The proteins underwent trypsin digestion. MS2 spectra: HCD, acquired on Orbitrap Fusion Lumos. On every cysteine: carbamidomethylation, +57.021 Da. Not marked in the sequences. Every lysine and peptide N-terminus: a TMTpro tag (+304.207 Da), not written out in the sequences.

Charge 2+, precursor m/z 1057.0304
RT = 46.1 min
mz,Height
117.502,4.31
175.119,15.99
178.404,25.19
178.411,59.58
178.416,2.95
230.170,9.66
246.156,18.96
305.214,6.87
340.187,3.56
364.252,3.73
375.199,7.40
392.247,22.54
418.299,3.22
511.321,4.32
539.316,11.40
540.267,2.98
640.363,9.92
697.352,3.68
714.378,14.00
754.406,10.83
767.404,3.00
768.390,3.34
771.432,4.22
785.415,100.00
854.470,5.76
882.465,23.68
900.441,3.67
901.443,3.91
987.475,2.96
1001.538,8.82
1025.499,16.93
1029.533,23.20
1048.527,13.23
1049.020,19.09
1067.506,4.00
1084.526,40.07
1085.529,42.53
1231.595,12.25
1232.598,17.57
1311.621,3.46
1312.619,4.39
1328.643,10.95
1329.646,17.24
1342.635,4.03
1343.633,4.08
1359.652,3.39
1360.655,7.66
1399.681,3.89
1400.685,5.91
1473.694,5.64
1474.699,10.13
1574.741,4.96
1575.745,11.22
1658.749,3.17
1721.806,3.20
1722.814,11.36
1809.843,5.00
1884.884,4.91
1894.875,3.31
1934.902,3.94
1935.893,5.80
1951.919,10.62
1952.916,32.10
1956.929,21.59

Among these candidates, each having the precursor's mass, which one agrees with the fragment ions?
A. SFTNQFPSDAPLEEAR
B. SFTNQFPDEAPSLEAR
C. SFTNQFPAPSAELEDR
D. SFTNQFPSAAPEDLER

A. Looking at matched b and y ions, we get 21 for A, 16 for B, 14 for C and 15 for D.

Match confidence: 0.99
Matched peaks: 785.415 [y7]; 1085.529 [y10 iso1]; 1084.526 [y10]; 882.465 [b5]; 1029.533 [b6]; 392.247 [b1]; 246.156 [y2]; 1232.598 [y11 iso1]; 1329.646 [b9 iso1]; 175.119 [y1]; 714.378 [y6]; 1231.595 [y11]; 539.316 [b2]; 1328.643 [b9]; 754.406 [b4]; 640.363 [b3]; 1001.538 [a6]; 375.199 [y3]; 305.214 [whole tag]; 1400.685 [b10 iso1]; 854.470 [a5]; 1473.694 [y13]; 1574.741 [y14]; 1312.619 [b9-NH3 iso1]; 511.321 [a2]; 1343.633 [y12-NH3 iso1]; 1342.635 [y12-NH3]; 1067.506 [y10-NH3]; 901.443 [y8 iso1]; 1399.681 [b10]; 364.252 [a1]; 697.352 [y6-NH3]; 900.441 [y8]; 340.187 [internal-PLE]; 1311.621 [b9-NH3]; 1359.652 [y12]; 768.390 [y7-NH3]; 1721.806 [y15]; 767.404 [y7-H2O]; 540.267 [internal-PLEEA]; 987.475 [y9]